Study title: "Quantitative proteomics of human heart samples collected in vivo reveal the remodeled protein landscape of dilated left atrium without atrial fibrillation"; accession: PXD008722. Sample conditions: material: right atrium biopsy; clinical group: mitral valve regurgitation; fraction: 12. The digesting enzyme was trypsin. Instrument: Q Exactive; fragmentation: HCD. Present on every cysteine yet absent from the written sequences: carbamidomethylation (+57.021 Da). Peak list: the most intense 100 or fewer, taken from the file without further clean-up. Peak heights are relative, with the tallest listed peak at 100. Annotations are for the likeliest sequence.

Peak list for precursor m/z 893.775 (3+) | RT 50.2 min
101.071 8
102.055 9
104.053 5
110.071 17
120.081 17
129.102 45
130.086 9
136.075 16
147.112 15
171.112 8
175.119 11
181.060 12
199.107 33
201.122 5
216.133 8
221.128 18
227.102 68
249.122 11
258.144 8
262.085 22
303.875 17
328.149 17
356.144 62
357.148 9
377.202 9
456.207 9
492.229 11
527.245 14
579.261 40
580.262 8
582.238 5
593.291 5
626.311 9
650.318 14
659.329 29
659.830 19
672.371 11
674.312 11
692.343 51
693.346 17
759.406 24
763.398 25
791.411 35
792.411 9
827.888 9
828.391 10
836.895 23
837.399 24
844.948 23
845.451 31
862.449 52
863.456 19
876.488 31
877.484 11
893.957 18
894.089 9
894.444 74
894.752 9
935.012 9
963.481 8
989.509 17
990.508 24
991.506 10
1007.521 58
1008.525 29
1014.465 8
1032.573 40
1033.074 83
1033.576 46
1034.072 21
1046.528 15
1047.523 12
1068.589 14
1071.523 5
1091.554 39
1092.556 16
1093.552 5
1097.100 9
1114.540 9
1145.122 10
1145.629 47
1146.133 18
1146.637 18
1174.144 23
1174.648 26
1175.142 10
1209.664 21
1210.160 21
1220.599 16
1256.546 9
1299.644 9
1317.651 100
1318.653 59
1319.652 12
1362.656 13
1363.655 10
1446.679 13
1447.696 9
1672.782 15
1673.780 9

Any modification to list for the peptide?
No modifications to list.

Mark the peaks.
147.112 is y1 +K, 377.202 is y3 +TE, 492.229 is y4 +D, 579.261 is y5 +S, 692.343 is y6 +L, 791.411 is y7 +V, 862.449 is y8 +A, 990.508 is y9 +Q, 1091.554 is y10 +T, 1220.599 is y11 +E, 1317.651 is y12 +P, 659.329 is y12(2+), 1446.679 is y13 +E, 1672.782 is y15 +PE, 836.895 is y15(2+), 249.122 is b2 +TF, 593.291 is b5 +SKE, 650.318 is b6 +G, 763.398 is b7 +I, 876.488 is b8 +L, 1007.521 is b9 +M, 1362.656 is b12 +PEE, 129.102 is y1-H2O, 130.086 is y1-NH3, 258.144 is y2-H2O, 1299.644 is y12-H2O, 827.888 is y15-H2O(2+), 828.391 is y15-NH3(2+), 989.509 is b9-H2O, 221.128 is a2, 171.112 is int(GI), 199.107 is int(PE-CO), 201.122 is int(LS), 216.133 is int(SK), 227.102 is int(PE), 328.149 is int(PET), 356.144 is int(PEE), 456.207 is int(PETQ), 527.245 is int(PETQA), 582.238 is int(PEEPE), 626.311 is int(PETQAV), 101.071 is Q immonium, 102.055 is E immonium, 104.053 is M immonium, 120.081 is F immonium, 357.148 is int(PEE) isotope, 580.262 is y5 isotope, 659.830 is y12(2+) isotope, 693.346 is y6 isotope, 792.411 is y7 isotope, 837.399 is y15(2+) isotope, 863.456 is y8 isotope, 877.484 is b8 isotope, 991.506 is y9 isotope, 1008.525 is b9 isotope, 1092.556 is y10 isotope, 1093.552 is y10 2nd isotope, 1318.653 is y12 isotope, 1319.652 is y12 2nd isotope, 1363.655 is b12 isotope, 1673.780 is y15 isotope

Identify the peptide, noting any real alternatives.
TFSKEGILMPEEPETQAVLSDTEK
Certainty: confident, 99%

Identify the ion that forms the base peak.
The signal at m/z 1317.651 corresponds to y12, namely the last 12 residues (PETQAVLSDTEK), charge 1+.

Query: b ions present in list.
b2, b5, b6, b7, b8, b9 and b12.

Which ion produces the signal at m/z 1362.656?
m/z 1362.656 is labelled b12, which refers to the first 12 residues (TFSKEGILMPEE), charge 1+.

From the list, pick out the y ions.
y1, y3, y4, y5, y6, y7, y8, y9, y10, y11, y12, y13 and y15.